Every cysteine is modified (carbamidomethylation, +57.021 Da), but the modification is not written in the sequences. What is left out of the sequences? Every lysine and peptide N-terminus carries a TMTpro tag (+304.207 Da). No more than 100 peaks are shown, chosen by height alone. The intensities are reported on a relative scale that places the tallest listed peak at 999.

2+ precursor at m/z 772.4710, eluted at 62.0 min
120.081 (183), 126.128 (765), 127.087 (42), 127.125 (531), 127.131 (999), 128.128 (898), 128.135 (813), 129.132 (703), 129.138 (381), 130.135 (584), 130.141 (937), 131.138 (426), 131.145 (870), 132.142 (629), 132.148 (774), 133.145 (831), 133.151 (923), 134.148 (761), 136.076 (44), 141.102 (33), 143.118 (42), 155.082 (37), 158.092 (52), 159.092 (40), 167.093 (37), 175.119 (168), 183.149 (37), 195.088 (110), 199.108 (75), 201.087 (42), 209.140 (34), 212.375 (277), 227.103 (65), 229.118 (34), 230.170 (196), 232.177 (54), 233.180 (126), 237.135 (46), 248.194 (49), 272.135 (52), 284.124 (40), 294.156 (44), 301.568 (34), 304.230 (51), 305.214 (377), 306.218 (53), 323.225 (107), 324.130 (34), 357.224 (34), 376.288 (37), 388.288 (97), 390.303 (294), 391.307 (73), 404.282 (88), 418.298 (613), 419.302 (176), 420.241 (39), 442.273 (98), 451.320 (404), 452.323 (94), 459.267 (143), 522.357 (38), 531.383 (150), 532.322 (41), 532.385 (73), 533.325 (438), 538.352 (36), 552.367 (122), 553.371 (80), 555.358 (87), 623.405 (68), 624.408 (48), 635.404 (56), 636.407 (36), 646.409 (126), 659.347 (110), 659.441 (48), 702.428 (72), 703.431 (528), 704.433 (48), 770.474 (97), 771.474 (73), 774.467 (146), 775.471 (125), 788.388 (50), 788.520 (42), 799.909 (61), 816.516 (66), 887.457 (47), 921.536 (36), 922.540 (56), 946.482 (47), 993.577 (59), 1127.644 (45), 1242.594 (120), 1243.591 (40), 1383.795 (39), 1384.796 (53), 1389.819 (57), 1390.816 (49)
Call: DIIQFTAK 0.99
Modifications: only the fixed ones; Molecular formula: C59[13C]14H120N12[15N]4O19; Precursor error: +0.5 ppm; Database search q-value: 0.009; Protein's organism: Rattus norvegicus
Peak labels: y1 = 451.320, y2 = 522.357, y3 = 623.405, y4 = 770.474, b1 = 420.241, b2 = 533.325, b3 = 646.409, b4 = 774.467, b5 = 921.536, imm. F = 120.081, intact tag = 305.214, tag reporter = 126.128, tag reporter = 127.125, tag reporter = 127.131, tag reporter = 128.128, tag reporter = 128.135, tag reporter = 129.132, tag reporter = 129.138, tag reporter = 130.135, tag reporter = 130.141, tag reporter = 131.138, tag reporter = 131.145, tag reporter = 132.142, tag reporter = 132.148, tag reporter = 133.145, tag reporter = 133.151, tag reporter = 134.148, intact tag isotope = 306.218, y1 isotope = 452.323, y3 isotope = 624.408, y4 isotope = 771.474, b4 isotope = 775.471

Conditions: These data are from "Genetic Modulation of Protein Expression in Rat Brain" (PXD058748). The biological material was derived from Rattus norvegicus. Conditions of this sample: material: whole brain. The digest was prepared with trypsin. The spectra come from Orbitrap Fusion, and fragmentation was by HCD.